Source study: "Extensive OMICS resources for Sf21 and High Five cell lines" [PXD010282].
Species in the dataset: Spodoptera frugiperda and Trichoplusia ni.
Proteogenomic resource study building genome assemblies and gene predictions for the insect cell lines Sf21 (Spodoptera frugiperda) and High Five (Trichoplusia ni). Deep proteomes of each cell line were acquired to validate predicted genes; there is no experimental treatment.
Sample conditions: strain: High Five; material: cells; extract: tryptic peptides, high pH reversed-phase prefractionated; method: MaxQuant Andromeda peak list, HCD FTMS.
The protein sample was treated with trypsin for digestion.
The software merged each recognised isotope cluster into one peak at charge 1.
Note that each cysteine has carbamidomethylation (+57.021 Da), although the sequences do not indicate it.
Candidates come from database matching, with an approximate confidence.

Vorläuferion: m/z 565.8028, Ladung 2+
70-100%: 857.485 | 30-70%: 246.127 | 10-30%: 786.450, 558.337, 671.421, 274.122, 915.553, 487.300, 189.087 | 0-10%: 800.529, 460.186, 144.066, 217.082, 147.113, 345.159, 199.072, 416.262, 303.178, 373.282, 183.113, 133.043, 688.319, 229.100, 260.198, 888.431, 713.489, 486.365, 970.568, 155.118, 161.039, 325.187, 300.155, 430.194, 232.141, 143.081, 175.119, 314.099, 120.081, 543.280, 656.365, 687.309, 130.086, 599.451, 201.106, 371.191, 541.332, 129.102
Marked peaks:
175.119: y1
232.141: y2
303.178: y3
416.262: y4
487.300: y5
558.337: y6
671.421: y7
786.450: y8
857.485: y9
970.568: y10
274.122: b2
345.159: b3
460.186: b4
133.043: a1
246.127: a2
143.081: int AA
300.155: int IAD
371.191: int ADLA
Likeliest peptide: CIADLAAIAGR [0.99]
Modified residues: only the fixed ones | Elemental formula: C47H83N15O15S | Precursor error: -0.3 ppm | Share of listed intensity explained: 73% | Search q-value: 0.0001 | Species: Trichoplusia ni | Measured neutral mass: 1129.591 Da | Order not fixed by the main ion series: none